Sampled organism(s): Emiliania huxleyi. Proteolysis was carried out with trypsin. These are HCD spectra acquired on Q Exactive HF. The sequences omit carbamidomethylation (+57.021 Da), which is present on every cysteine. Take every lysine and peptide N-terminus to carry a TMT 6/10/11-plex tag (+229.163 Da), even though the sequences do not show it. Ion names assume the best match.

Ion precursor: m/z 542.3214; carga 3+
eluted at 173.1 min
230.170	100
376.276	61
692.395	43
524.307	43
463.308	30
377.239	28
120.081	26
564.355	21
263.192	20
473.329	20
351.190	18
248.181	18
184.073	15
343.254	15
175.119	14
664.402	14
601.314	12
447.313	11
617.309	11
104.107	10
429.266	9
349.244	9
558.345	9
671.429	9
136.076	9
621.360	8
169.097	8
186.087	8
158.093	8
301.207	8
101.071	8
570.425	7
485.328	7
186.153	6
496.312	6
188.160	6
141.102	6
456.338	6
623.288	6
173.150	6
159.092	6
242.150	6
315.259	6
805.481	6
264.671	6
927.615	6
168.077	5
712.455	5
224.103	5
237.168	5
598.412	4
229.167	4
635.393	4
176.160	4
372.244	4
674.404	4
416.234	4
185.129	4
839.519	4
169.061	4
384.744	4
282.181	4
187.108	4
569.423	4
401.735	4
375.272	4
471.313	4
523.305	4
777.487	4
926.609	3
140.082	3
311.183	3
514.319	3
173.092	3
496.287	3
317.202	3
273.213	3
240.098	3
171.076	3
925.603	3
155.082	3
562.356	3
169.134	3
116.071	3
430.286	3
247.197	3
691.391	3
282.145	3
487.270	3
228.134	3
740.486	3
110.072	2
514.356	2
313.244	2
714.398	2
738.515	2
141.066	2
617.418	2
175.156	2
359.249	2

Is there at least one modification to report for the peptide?
None.

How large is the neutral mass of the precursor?
1623.942 Da, found by subtracting 1.00728 from the m/z and multiplying the difference by 3.

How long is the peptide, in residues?
It has 11 residues.

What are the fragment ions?
376.276	y1 +K
463.308	y2 +S
564.355	y3 +T
635.393	y4 +A
377.239	b1 +F
524.307	b2 +F
621.360	b3 +P
692.395	b4 +A
805.481	b5 +L
359.249	y1-NH3
674.404	y5-H2O
401.735	y6-H2O++
349.244	a1
496.312	a2
664.402	a4
777.487	a5
282.181	internal PAL
101.071	immonium Q
120.081	immonium F
230.170	cleaved tag

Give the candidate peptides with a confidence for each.
1. FFPALQGATSK (almost certain, 99%)
Likely co-fragmented peptide: AALLNINAGIAK, charge 3, m/z 543.02; its peaks: b2 372.244, y2 447.313, b3 485.328, b4 598.412, y4 617.418, b5 712.455